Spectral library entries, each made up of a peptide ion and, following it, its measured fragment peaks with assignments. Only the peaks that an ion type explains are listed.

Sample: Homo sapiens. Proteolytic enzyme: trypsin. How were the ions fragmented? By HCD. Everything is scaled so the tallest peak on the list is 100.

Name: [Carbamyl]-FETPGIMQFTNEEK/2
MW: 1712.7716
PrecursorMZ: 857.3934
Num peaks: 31
120.081 25 imm(F)
129.102 15 y1-H2O+
130.086 13 y1-NH3+
147.113 24 y1+
155.081 36 int PG
163.087 92 a1+
191.081 100 b1+
244.093 10 int NE
249.123 16 int FT
256.129 10 int TPG
258.144 18 y2-H2O+
260.106 14 int MQ
268.165 40 int PGI
276.155 19 y2+
320.124 69 b2+
387.187 13 y3-H2O+
399.206 15 int PGIM
421.171 22 b3+
519.241 24 y4+
527.264 23 int PGIMQ
620.289 39 y5+
647.310 40 y11++
674.332 15 int PGIMQF
767.357 48 y6+
878.389 21 y7-NH3+
895.415 35 y7+
1026.455 78 y8+
1139.540 17 y9+
1196.560 37 y10+
1276.587 15 y11-NH3+
1293.613 95 y11+
Match confidence: confident

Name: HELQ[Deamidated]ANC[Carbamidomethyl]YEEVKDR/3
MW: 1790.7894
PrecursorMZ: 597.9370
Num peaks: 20
133.043 29 imm(C(cam))
136.076 100 imm(Y)
175.119 54 y1+
239.117 25 a2+
249.099 50 b2-H2O+
267.109 50 b2+
290.145 17 y2+
362.183 15 b3-H2O+
418.241 25 y3+
427.678 15 b7++
509.240 17 b4+
517.310 30 y4+
580.274 28 b5+
646.352 48 y5+
694.315 27 b6+
757.389 14 y6-H2O+
763.345 28 y12++
775.393 66 y6+
854.343 23 b7+
938.463 35 y7+
Match confidence: confident